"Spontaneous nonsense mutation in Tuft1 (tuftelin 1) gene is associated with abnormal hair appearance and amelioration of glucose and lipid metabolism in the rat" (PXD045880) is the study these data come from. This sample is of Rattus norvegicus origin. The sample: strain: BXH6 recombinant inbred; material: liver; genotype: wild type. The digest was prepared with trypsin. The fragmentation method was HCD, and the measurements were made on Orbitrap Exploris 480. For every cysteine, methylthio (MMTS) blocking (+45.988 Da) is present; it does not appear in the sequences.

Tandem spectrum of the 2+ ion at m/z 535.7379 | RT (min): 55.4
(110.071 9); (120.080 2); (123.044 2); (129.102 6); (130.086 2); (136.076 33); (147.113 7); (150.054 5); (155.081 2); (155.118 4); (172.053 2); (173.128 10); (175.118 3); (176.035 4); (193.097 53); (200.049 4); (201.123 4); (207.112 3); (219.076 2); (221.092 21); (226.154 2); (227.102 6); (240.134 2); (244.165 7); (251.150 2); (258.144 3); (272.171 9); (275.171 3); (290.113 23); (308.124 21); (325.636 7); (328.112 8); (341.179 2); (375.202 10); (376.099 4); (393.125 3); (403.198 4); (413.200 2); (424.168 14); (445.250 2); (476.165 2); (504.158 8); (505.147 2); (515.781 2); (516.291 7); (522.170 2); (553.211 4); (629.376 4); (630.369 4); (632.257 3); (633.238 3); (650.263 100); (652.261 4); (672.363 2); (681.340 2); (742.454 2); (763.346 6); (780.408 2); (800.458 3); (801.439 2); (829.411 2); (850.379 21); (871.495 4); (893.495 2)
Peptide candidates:
1. GYSIPECQK - secure, 99%
PTMs: only the fixed ones; Calculated mass: 1069.4573 Da; Precursor error: +3.7 ppm; Share of listed intensity explained: 72%; Observed mass: 1069.461 Da; Order not fixed by the main ion series: G1-Y2
Assignments:
147.113: y1
275.171: y2
424.168: y3
553.211: y4
650.263: y5
325.636: y5 2+
763.346: y6
850.379: y7
221.092: b2
308.124: b3
129.102: y1-H2O
130.086: y1-NH3
258.144: y2-NH3
632.257: y5-H2O
633.238: y5-NH3
290.113: b3-H2O
403.198: b4-H2O
193.097: a2
173.128: internal-SI-CO
201.123: internal-SI
227.102: internal-PE
376.099: internal-PEC
504.158: internal-PECQ
136.076: immonium Y